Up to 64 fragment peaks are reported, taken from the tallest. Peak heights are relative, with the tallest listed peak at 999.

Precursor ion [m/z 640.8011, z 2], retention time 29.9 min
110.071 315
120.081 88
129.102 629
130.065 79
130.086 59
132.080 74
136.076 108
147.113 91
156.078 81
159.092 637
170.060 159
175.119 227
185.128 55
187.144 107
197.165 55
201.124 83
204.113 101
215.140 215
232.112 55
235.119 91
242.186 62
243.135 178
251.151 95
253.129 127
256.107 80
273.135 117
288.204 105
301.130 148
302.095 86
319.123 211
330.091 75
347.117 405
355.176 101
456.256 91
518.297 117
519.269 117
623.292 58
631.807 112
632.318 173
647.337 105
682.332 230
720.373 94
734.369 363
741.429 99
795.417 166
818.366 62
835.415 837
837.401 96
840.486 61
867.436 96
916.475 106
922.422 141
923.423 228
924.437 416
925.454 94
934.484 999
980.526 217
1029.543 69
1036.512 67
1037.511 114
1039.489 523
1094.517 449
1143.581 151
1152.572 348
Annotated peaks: y1+ (175.119), y2+ (288.204), y4+ (518.297), y5+ (647.337), y6+ (734.369), y7+ (835.415), y8+ (934.484), y9+ (1094.517), b2+ (347.117), y8-H2O+ (916.475), a2+ (319.123), Imm-W (159.092)
Putative peptide: WC[+57.0215]VTSETELR
Estimated confidence: 99%
Modifications: carbamidomethylation on C2; Mass error: +0.7 ppm; Matched intensity: 38%; Bond coverage: 8 of 9; Observed mass: 1279.588 Da; Residues whose order the peaks leave open: T7-E8
Probable co-eluting peptide: KLDELYGTWR (2+, m/z 640.83): b2+ (242.186), y4+ (519.269), y5+ (682.332), y6+ (795.417), y8+ (1039.489), y9+ (1152.572)

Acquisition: Taxon: Scophthalmus maximus. The sample: material: liver lipid droplets; time: 48 hours post-injection; treatment: PBS injection (control). The proteins had been digested by trypsin. Acquisition details: instrument Q Exactive HF, fragmentation HCD.